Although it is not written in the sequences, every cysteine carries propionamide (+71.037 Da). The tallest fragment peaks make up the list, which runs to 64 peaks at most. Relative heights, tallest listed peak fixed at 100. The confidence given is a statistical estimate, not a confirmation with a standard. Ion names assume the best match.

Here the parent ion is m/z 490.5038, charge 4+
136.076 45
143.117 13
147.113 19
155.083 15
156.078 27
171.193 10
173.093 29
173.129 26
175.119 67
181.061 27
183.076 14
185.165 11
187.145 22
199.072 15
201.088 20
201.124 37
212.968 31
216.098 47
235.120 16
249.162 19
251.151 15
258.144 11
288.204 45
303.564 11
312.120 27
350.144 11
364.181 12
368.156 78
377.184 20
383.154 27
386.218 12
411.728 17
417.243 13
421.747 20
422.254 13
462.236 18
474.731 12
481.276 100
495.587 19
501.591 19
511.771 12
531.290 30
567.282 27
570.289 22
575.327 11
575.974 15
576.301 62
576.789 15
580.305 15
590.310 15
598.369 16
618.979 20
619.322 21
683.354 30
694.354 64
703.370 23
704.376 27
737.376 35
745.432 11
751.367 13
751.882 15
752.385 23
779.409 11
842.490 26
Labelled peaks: [(175.119, "y1"), (288.204, "y2"), (417.243, "y3"), (531.290, "y4"), (694.354, "y5"), (411.728, "y6^2"), (511.771, "y8^2"), (683.354, "y11^2"), (751.882, "y12^2"), (501.591, "y12^3"), (216.098, "b2"), (567.282, "y9-H2O^2"), (199.072, "b2-NH3"), (136.076, "immonium Y"), (752.385, "y12^2 isotope")]
Peptide matches:
1. SQQLHTLEAEKYNEIR (confident)
Modified residues: none
Chemical formula: C84H135N25O29
Calculated mass: 1957.9858 Da
Mass error: +0.2 ppm
Protein match: Phosphodiesterase 4D interacting protein (PDE4DIP, A0A3Q1LKW4)
Location: 577-592

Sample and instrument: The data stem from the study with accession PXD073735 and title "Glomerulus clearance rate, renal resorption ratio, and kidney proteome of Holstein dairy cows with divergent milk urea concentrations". The biological material was derived from Bos taurus. Sample details: strain: German Holstein; material: kidney cortex and medulla; medium: total mixed ration, 15% crude protein. Protein digestion was performed with trypsin. Instrument = Q Exactive HF.